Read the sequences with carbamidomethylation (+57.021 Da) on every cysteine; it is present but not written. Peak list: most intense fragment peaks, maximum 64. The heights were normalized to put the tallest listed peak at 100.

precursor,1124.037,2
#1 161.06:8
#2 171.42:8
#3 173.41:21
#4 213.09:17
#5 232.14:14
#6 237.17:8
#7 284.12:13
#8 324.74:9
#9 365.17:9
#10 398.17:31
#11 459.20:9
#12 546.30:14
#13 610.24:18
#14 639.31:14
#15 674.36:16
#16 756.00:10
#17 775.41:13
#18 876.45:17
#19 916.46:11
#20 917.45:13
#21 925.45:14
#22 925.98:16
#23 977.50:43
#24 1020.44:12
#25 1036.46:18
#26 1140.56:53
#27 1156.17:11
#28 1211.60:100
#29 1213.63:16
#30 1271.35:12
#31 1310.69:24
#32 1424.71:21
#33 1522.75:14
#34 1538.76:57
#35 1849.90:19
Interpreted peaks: y2 (232.14) | y6 (674.36) | y7 (775.41) | y8 (876.45) | y9 (977.50) | y10 (1140.56) | y11 (1211.60) | y12 (1310.69) | y13 (1424.71) | y14 (1538.76) | y17 (1849.90) | y17^2 (925.45) | b2 (213.09) | b3 (284.12) | b4 (398.17) | b6 (610.24) | b10 (1036.46) | y17-18^2 (916.46)
Candidate: (+26.02)-ADANPDVNNVAYTTTSNQLGR (confidence 0.85)
Mods: an acetaldehyde adduct on the N-terminus
Calculated monoisotopic mass: 2246.0564 Da
Matched intensity: 71%
Bonds covered: 14 of 20
Protein's organism: Ferrimicrobium acidiphilum
Neutral mass: 2246.059 Da

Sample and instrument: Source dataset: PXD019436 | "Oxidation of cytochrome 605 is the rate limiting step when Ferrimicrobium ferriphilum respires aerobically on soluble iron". The sample material stems from Ferrimicrobium acidiphilum DSM 19497. The sample: strain: DSM 19497; material: cells. Digestion: trypsin. Spectra were acquired by HCD fragmentation; the instrument was Orbitrap Fusion.